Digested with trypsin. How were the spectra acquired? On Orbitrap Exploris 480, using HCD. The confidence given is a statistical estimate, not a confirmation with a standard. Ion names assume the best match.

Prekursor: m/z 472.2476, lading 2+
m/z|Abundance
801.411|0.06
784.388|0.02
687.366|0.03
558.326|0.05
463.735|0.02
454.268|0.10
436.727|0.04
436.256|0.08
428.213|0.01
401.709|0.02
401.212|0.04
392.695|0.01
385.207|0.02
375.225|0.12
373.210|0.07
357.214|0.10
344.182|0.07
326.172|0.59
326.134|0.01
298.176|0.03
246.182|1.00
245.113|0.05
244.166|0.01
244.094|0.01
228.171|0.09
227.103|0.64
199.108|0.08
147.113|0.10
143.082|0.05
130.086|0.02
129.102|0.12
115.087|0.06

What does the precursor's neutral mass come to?
Take the m/z, subtract 1.00728, multiply what remains by 2, and you get 942.481 Da.

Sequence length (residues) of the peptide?
9 residues.

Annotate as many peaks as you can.
y1 (147.113) | y3 (373.210) | y5 (558.326) | y6 (687.366) | y6^2+ (344.182) | y7 (801.411) | y7^2+ (401.212) | y8^2+ (436.727) | b2 (143.082) | y1-18 (129.102) | y1-17 (130.086) | y7-17 (784.388) | y7-17^2+ (392.695) | y8-17^2+ (428.213) | a2 (115.087) | prec-17^2+ (463.735)

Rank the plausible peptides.
1) AANEGKPEK - very strong, 99%

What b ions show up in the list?
b2.

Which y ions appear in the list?
y1, y3, y5, y6, y7 and y8.

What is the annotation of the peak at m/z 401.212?
Peak m/z 401.212 -> y7^2+: the last 7 residues (NEGKPEK), charge 2+.